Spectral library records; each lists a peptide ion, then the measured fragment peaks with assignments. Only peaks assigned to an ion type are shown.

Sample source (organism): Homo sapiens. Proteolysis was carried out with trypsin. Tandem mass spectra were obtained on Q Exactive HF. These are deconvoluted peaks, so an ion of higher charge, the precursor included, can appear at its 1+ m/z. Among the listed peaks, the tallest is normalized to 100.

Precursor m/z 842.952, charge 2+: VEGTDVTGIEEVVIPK
147.113	16	y(1)
201.123	62	a(2)
226.154	18	y(2)-H2O
229.118	47	b(2)
244.165	100	y(2)
274.103	11	internal GTD
286.138	18	b(3)
357.248	23	y(3)
373.171	6	internal GTDV
387.187	6	b(4)
403.145	14	internal EGTD
456.316	15	y(4)
457.227	9	internal EEVV
474.219	10	a(5)
484.203	9	b(5)-H2O
502.211	19	b(5)
983.563	18	y(9)
1084.624	30	y(10)
1112.494	7	b(11)-H2O
How sure: 99%

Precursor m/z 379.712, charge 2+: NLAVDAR
157.134	13	internal LA-CO
158.092	11	y(1)-NH3
159.076	3	internal DA-CO
171.112	3	internal AV
175.119	35	y(1)
185.128	2	internal LA
187.071	3	internal DA
187.107	2	internal VD-CO
200.139	64	a(2)
211.108	5	b(2)-NH3
215.102	2	internal VD
228.134	14	b(2)
229.131	6	y(2)-NH3
246.156	100	y(2)
286.139	5	internal AVD
299.171	5	b(3)
344.160	6	y(3)-NH3
361.182	22	y(3)
460.249	15	y(4)
531.288	62	y(5)
644.370	4	y(6)
How sure: 99%